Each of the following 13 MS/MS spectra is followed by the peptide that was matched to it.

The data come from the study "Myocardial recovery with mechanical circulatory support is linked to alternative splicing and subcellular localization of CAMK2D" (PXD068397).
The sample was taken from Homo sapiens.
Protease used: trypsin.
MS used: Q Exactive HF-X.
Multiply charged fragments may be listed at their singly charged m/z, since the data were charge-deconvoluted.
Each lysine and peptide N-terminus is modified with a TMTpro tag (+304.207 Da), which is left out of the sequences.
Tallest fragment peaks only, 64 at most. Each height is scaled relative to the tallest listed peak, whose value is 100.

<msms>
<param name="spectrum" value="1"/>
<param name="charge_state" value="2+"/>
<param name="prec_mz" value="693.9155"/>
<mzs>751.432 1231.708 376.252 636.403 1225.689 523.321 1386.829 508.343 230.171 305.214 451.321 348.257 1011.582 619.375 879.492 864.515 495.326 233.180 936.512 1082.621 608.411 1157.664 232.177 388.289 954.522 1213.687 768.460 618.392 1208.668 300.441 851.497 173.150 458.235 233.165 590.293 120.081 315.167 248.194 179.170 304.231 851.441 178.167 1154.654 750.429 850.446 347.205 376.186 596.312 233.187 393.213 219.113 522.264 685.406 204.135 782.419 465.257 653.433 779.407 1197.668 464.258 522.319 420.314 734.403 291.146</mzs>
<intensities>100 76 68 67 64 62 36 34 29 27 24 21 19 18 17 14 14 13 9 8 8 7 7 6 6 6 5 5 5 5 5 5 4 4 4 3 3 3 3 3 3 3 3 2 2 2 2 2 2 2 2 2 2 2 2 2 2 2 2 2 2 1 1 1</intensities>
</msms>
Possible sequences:
  AFIDQGK (0.99)
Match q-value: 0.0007
Measured neutral mass: 1385.816 Da
Order taken from the database: none
Ions assigned: {"451.321": "y1", "508.343": "y2", "864.515": "y5", "1011.582": "y6", "376.252": "b1", "523.321": "b2", "636.403": "b3", "751.432": "b4", "879.492": "b5", "936.512": "b6", "619.375": "y3-NH3", "734.403": "y4-NH3", "618.392": "b3-H2O", "348.257": "a1", "495.326": "a2", "608.411": "a3", "851.497": "a5", "685.406": "precursor-NH3++", "1386.829": "precursor", "376.186": "internal FID", "120.081": "F immonium", "305.214": "whole tag"}

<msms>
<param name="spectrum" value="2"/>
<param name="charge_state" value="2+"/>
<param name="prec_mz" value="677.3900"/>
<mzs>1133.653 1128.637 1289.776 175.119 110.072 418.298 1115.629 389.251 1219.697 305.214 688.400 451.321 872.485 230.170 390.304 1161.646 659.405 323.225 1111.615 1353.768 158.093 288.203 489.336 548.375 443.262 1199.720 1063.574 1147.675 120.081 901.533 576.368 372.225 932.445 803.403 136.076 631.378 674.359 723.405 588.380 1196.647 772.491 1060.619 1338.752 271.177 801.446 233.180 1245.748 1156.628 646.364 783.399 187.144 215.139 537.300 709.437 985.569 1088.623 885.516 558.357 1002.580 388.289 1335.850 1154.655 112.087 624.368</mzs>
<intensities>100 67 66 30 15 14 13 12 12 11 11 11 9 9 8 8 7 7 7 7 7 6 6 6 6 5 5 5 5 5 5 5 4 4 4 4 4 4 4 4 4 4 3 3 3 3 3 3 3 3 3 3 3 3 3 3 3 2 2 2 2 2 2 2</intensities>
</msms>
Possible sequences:
  LASM[+15.9949]LETLR (0.99)
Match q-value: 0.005
Measured neutral mass: 1352.765 Da
Order taken from the database: L5-E6
Ions assigned: {"175.119": "y1", "288.203": "y2", "389.251": "y3", "631.378": "y5", "418.298": "b1", "489.336": "b2", "576.368": "b3", "723.405": "b4", "158.093": "y1-NH3", "271.177": "y2-NH3", "372.225": "y3-NH3", "801.446": "y7-CH4SO", "872.485": "y8-CH4SO", "558.357": "b3-H2O", "659.405": "b4-CH4SO", "772.491": "b5-CH4SO", "901.533": "b6-CH4SO", "1002.580": "b7-CH4SO", "1161.646": "b8-H2O", "390.304": "a1", "548.375": "a3", "1353.768": "precursor", "112.087": "R-NH3 immonium", "305.214": "whole tag"}

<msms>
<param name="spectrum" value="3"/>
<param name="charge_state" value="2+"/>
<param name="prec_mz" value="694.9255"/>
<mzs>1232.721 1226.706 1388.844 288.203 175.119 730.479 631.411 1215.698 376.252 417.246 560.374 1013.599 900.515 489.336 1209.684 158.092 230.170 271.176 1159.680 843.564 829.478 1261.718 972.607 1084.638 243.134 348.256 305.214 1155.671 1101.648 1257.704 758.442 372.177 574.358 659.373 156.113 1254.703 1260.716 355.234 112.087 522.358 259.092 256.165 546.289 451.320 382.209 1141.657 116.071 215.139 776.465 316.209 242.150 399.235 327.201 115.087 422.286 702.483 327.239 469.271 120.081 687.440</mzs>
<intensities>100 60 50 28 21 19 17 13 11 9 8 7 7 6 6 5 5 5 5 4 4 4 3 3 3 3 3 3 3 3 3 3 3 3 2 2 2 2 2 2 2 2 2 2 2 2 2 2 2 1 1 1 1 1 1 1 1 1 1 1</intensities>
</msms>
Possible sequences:
  ALAAVLEELR (0.99)
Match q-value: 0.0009
Measured neutral mass: 1387.836 Da
Order taken from the database: none
Ions assigned: {"175.119": "y1", "288.203": "y2", "417.246": "y3", "546.289": "y4", "659.373": "y5", "758.442": "y6", "829.478": "y7", "900.515": "y8", "1013.599": "y9", "376.252": "b1", "489.336": "b2", "560.374": "b3", "631.411": "b4", "730.479": "b5", "843.564": "b6", "972.607": "b7", "1101.648": "b8", "158.092": "y1-NH3", "271.176": "y2-NH3", "399.235": "y3-H2O", "348.256": "a1", "702.483": "a5", "1388.844": "precursor", "242.150": "internal AAV", "256.165": "internal LAA", "355.234": "internal LAAV", "372.177": "internal LEE", "112.087": "R-NH3 immonium", "305.214": "whole tag"}

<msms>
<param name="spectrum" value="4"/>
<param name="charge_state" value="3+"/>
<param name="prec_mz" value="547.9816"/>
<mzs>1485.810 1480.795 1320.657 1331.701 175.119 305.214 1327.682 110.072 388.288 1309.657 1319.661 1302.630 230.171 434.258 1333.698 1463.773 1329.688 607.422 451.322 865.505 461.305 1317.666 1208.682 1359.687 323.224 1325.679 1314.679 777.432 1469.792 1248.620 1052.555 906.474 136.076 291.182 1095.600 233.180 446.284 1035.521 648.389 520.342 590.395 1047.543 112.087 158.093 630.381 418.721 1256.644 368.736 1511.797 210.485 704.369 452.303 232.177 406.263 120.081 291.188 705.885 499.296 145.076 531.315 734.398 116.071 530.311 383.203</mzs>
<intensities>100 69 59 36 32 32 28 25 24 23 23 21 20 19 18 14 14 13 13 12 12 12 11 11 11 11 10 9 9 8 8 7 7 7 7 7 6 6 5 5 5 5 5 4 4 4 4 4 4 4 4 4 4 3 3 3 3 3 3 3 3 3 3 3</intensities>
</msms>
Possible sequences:
  ETLEEERK (0.90)
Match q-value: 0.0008
Measured neutral mass: 1640.923 Da
Order taken from the database: T2-L3
Ions assigned: {"451.322": "y1", "607.422": "y2", "368.736": "y3++", "865.505": "y4", "1208.682": "y7", "434.258": "b1", "648.389": "b3", "777.432": "b4", "906.474": "b5", "1035.521": "b6", "590.395": "y2-NH3", "630.381": "b3-H2O", "406.263": "a1", "112.087": "R-NH3 immonium", "305.214": "whole tag"}

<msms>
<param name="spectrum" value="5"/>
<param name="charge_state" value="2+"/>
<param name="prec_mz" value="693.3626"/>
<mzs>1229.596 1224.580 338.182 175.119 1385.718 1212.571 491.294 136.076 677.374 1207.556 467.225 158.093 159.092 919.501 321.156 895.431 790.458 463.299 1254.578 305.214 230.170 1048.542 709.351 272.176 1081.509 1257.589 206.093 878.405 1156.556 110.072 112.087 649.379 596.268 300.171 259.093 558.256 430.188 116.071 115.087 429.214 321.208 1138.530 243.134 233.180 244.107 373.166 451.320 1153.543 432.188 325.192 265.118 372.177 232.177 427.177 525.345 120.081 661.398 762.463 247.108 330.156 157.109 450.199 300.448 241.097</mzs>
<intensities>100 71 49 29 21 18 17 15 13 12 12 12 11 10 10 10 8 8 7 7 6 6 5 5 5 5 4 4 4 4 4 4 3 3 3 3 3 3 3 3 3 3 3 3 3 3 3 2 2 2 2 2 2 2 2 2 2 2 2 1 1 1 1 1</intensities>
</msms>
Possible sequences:
  WWLEEYR (0.99)
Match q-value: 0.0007
Measured neutral mass: 1384.711 Da
Order taken from the database: none
Ions assigned: {"175.119": "y1", "338.182": "y2", "467.225": "y3", "596.268": "y4", "709.351": "y5", "895.431": "y6", "491.294": "b1", "677.374": "b2", "790.458": "b3", "919.501": "b4", "1048.542": "b5", "157.109": "y1-H2O", "158.093": "y1-NH3", "321.156": "y2-NH3", "450.199": "y3-NH3", "878.405": "y6-NH3", "463.299": "a1", "649.379": "a2", "762.463": "a3", "1385.718": "precursor", "243.134": "internal LE", "259.093": "internal EE", "272.176": "internal WL-CO", "300.171": "internal WL", "372.177": "internal LEE", "429.214": "internal WLE", "558.256": "internal WLEE", "112.087": "R-NH3 immonium", "136.076": "Y immonium", "159.092": "W immonium", "305.214": "whole tag"}

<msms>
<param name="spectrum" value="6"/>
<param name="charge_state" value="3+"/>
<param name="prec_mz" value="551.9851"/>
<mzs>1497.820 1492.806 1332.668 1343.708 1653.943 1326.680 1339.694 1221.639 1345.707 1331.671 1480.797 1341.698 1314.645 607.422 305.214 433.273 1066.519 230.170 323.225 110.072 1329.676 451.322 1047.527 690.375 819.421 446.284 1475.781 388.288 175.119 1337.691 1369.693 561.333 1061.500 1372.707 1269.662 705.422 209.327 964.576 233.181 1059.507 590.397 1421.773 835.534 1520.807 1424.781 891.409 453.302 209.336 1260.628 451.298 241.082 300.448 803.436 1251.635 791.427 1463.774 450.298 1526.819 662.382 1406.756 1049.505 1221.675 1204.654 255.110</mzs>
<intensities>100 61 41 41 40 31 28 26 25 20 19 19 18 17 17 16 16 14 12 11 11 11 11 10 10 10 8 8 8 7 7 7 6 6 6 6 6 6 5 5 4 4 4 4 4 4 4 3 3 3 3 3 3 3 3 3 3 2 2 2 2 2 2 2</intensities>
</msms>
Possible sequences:
  QQEELDRK (0.90)
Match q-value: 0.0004
Measured neutral mass: 1652.933 Da
Order taken from the database: L5-D6
Ions assigned: {"451.322": "y1", "607.422": "y2", "835.534": "y4", "964.576": "y5", "1221.675": "y7", "433.273": "b1", "561.333": "b2", "690.375": "b3", "819.421": "b4", "1047.527": "b6", "590.397": "y2-NH3", "705.422": "y3-NH3", "1204.654": "y7-NH3", "662.382": "a3", "791.427": "a4", "1653.943": "precursor", "305.214": "whole tag"}

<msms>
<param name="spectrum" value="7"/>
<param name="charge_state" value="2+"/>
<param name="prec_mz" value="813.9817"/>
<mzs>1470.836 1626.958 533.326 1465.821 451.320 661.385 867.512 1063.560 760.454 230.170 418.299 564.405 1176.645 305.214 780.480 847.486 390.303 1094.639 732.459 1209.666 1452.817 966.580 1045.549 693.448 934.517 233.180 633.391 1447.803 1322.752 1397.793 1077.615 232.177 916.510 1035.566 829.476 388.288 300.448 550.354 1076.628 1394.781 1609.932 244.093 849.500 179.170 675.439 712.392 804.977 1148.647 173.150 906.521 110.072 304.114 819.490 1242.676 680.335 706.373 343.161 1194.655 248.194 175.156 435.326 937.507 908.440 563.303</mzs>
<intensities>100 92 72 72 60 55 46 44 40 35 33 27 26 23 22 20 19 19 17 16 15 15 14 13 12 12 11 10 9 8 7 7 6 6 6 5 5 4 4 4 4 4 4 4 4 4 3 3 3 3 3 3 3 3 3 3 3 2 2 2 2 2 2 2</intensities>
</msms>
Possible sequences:
  LDQVSSEIK (0.99)
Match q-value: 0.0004
Measured neutral mass: 1625.949 Da
Order taken from the database: none
Ions assigned: {"451.320": "y1", "564.405": "y2", "693.448": "y3", "780.480": "y4", "867.512": "y5", "966.580": "y6", "1094.639": "y7", "1209.666": "y8", "418.299": "b1", "533.326": "b2", "661.385": "b3", "760.454": "b4", "847.486": "b5", "934.517": "b6", "1063.560": "b7", "1176.645": "b8", "675.439": "y3-H2O", "849.500": "y5-H2O", "1076.628": "y7-H2O", "1077.615": "y7-NH3", "829.476": "b5-H2O", "916.510": "b6-H2O", "1045.549": "b7-H2O", "390.303": "a1", "633.391": "a3", "732.459": "a4", "819.490": "a5", "906.521": "a6", "1035.566": "a7", "1148.647": "a8", "804.977": "precursor-H2O++", "1626.958": "precursor", "244.093": "internal DQ", "304.114": "internal SSE", "343.161": "internal DQV", "305.214": "whole tag"}

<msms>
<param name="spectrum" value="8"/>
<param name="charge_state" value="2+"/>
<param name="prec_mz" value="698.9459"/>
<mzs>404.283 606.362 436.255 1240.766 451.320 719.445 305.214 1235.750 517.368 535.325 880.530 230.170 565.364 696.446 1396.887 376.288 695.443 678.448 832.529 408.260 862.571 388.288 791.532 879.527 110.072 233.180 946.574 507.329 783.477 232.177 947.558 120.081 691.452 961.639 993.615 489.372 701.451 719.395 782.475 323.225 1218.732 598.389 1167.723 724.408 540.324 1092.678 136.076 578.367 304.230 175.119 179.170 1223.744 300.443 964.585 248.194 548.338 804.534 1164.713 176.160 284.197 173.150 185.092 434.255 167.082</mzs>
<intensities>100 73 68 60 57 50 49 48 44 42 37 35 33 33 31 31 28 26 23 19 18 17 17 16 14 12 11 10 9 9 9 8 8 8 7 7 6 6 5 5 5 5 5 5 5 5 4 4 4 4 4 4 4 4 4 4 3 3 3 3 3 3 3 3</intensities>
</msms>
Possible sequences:
  MVALLNK (0.99)
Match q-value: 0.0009
Measured neutral mass: 1395.877 Da
Order taken from the database: none
Ions assigned: {"451.320": "y1", "565.364": "y2", "678.448": "y3", "791.532": "y4", "862.571": "y5", "961.639": "y6", "436.255": "b1", "535.325": "b2", "606.362": "b3", "719.445": "b4", "832.529": "b5", "946.574": "b6", "548.338": "y2-NH3", "408.260": "a1", "507.329": "a2", "578.367": "a3", "691.452": "a4", "804.534": "a5", "1396.887": "precursor", "284.197": "internal VAL", "305.214": "whole tag"}

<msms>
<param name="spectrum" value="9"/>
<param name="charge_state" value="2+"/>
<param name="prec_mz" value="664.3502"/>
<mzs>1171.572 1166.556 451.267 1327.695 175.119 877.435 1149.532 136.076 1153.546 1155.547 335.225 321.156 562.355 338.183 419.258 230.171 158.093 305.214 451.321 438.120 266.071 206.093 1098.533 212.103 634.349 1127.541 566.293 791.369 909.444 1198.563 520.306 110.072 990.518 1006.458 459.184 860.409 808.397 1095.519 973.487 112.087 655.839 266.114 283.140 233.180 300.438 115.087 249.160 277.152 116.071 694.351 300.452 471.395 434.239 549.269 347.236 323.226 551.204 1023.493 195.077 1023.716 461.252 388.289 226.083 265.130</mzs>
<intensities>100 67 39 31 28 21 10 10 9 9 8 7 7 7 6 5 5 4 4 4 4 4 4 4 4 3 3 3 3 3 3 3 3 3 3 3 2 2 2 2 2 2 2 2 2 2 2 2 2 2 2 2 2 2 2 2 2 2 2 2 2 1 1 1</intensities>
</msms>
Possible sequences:
  NTNQDIYR (0.99)
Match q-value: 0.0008
Measured neutral mass: 1326.686 Da
Order taken from the database: none
Ions assigned: {"175.119": "y1", "338.183": "y2", "451.267": "y3", "566.293": "y4", "694.351": "y5", "808.397": "y6", "909.444": "y7", "419.258": "b1", "520.306": "b2", "634.349": "b3", "877.435": "b5", "990.518": "b6", "158.093": "y1-NH3", "321.156": "y2-NH3", "434.239": "y3-NH3", "549.269": "y4-NH3", "791.369": "y6-NH3", "860.409": "b5-NH3", "973.487": "b6-NH3", "655.839": "precursor-NH3++", "1327.695": "precursor", "459.184": "internal TNQD", "112.087": "R-NH3 immonium", "136.076": "Y immonium", "305.214": "whole tag"}

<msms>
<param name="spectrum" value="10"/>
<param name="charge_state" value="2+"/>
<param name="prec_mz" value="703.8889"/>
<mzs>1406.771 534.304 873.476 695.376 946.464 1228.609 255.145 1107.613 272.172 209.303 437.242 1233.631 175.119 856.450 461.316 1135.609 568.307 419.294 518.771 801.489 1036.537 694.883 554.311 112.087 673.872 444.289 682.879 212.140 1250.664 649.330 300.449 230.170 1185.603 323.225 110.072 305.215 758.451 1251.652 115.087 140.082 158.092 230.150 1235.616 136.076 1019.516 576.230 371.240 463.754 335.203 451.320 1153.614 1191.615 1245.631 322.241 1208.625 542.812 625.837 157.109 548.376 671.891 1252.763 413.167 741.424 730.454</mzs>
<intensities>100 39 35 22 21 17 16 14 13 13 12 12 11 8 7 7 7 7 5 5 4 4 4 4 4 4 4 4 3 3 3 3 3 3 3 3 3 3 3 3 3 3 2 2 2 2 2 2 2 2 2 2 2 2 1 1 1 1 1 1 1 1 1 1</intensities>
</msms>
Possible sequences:
  RPAEDYVPR (0.99)
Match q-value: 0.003
Measured neutral mass: 1405.763 Da
Order taken from the database: P2-E4
Ions assigned: {"175.119": "y1", "272.172": "y2", "371.240": "y3", "534.304": "y4", "649.330": "y5", "946.464": "y8", "461.316": "b1", "758.451": "b4", "873.476": "b5", "437.242": "b5++", "1036.537": "b6", "518.771": "b6++", "1135.609": "b7", "568.307": "b7++", "157.109": "y1-H2O", "158.092": "y1-NH3", "255.145": "y2-NH3", "741.424": "b4-NH3", "856.450": "b5-NH3", "1019.516": "b6-NH3", "730.454": "a4", "1107.613": "a7", "694.883": "precursor-H2O++", "695.376": "precursor-NH3++", "1406.771": "precursor", "413.167": "internal PAED", "576.230": "internal PAEDY", "112.087": "R-NH3 immonium", "136.076": "Y immonium", "305.215": "whole tag"}

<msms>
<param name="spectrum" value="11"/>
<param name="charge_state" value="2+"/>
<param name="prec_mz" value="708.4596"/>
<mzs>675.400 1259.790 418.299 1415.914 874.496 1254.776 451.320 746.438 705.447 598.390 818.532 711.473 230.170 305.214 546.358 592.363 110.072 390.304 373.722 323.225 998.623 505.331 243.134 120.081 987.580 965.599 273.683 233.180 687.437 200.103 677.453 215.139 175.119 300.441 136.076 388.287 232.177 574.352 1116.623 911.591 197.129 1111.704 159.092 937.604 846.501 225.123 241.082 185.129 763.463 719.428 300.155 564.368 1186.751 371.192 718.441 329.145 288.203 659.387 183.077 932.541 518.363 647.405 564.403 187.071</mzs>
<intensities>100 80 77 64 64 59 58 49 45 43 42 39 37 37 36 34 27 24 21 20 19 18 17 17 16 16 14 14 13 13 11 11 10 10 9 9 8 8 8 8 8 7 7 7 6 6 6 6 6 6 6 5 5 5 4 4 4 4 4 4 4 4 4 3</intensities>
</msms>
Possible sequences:
  LSSILFK (0.99)
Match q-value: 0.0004
Measured neutral mass: 1414.905 Da
Order taken from the database: none
Ions assigned: {"451.320": "y1", "598.390": "y2", "711.473": "y3", "911.591": "y5", "998.623": "y6", "418.299": "b1", "505.331": "b2", "592.363": "b3", "705.447": "b4", "818.532": "b5", "965.599": "b6", "574.352": "b3-H2O", "687.437": "b4-H2O", "390.304": "a1", "564.368": "a3", "677.453": "a4", "937.604": "a6", "1415.914": "precursor", "120.081": "F immonium", "305.214": "whole tag"}

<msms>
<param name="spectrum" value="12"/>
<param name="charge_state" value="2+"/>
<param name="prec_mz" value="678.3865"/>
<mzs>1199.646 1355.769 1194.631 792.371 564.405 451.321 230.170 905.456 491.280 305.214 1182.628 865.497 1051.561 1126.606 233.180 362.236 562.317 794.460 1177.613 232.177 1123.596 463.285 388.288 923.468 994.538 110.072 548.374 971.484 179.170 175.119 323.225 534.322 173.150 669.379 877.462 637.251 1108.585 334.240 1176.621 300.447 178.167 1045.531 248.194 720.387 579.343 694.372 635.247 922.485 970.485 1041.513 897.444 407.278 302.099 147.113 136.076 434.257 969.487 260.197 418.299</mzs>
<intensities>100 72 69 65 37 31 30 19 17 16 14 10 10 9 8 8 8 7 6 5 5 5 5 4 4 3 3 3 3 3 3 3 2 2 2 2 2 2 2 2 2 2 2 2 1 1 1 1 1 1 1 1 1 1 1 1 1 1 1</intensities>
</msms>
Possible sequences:
  GEADDLK (0.90)
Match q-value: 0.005
Measured neutral mass: 1354.758 Da
Order taken from the database: none
Ions assigned: {"451.321": "y1", "564.405": "y2", "794.460": "y4", "865.497": "y5", "994.538": "y6", "362.236": "b1", "491.280": "b2", "562.317": "b3", "792.371": "b5", "905.456": "b6", "334.240": "a1", "463.285": "a2", "534.322": "a3", "877.462": "a6", "669.379": "precursor-H2O++", "1355.769": "precursor", "302.099": "internal ADD", "305.214": "whole tag"}

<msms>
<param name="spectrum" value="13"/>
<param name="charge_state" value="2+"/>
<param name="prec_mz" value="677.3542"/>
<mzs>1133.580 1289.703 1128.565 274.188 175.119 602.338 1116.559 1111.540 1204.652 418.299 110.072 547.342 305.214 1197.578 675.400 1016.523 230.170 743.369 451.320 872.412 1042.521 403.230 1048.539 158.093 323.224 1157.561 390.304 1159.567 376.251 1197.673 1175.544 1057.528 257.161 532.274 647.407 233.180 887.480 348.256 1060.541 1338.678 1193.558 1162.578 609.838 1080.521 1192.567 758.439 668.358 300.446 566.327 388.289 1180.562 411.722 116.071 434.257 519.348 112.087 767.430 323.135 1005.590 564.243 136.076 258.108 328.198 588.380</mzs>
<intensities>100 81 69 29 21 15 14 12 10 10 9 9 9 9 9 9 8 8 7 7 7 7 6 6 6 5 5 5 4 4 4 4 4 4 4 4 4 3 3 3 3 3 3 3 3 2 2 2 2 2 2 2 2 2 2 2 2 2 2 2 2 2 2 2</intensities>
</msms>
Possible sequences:
  IEQM[+15.9949]EEVR (0.99)
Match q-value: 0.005
Measured neutral mass: 1352.694 Da
Order taken from the database: none
Ions assigned: {"175.119": "y1", "274.188": "y2", "403.230": "y3", "532.274": "y4", "418.299": "b1", "547.342": "b2", "675.400": "b3", "1080.521": "b6", "158.093": "y1-NH3", "257.161": "y2-NH3", "743.369": "y6-CH4SO", "872.412": "y7-CH4SO", "758.439": "b4-CH4SO", "887.480": "b5-CH4SO", "1016.523": "b6-CH4SO", "390.304": "a1", "519.348": "a2", "647.407": "a3", "112.087": "R-NH3 immonium", "305.214": "whole tag"}